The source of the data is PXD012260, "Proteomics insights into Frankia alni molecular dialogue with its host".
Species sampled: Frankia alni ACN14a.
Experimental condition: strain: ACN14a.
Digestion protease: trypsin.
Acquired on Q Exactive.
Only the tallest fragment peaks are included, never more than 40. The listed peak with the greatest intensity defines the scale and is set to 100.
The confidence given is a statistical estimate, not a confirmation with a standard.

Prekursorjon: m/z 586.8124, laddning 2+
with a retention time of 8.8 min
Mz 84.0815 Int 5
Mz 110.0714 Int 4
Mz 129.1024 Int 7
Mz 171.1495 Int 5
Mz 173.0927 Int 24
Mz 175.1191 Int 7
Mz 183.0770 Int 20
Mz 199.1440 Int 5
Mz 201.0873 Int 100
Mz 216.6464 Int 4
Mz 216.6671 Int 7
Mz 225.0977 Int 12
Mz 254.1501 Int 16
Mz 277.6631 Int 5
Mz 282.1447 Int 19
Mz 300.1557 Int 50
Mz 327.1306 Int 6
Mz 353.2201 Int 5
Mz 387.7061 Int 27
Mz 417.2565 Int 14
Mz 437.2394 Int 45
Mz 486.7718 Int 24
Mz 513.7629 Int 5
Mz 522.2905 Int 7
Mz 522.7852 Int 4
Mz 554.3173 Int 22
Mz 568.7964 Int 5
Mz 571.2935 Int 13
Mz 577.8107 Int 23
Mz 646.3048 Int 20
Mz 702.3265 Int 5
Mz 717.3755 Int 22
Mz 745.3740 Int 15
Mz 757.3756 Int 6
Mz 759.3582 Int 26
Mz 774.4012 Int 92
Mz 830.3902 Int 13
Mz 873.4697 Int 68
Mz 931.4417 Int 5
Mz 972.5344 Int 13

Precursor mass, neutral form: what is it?
Computed: 1171.610 Da. Method: (m/z − 1.00728) × 2.

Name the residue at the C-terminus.
The residue is lysine (K).

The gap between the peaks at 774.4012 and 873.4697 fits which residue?
The observed gap, 99.0685, agrees with the residue mass of valine (V), 99.0684.

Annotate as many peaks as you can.
y3 at 417.2565; y4 at 554.3173; y5 at 717.3755; y6 at 774.4012; y6²⁺ at 387.7061; y7 at 873.4697; y7²⁺ at 437.2394; y8 at 972.5344; y8²⁺ at 486.7718; y9²⁺ at 522.2905; b2 at 201.0873; b3 at 300.1557; b9²⁺ at 513.7629; y1-H2O at 129.1024; y6-NH3 at 757.3756; b2-H2O at 183.0770; b3-H2O at 282.1447; a2 at 173.0927; parent-H2O²⁺ at 577.8107; int(VV-CO) at 171.1495; int(VV) at 199.1440; imm(K-NH3) at 84.0815; imm(H) at 110.0714

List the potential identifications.
EAVVGYHNRK (very high, 99%)
Probably co-isolated: ENTAGMATSHR (2+, m/z 587.77): y1 at 175.1191; y5 at 571.2935; y7 at 759.3582; y8 at 830.3902; y9 at 931.4417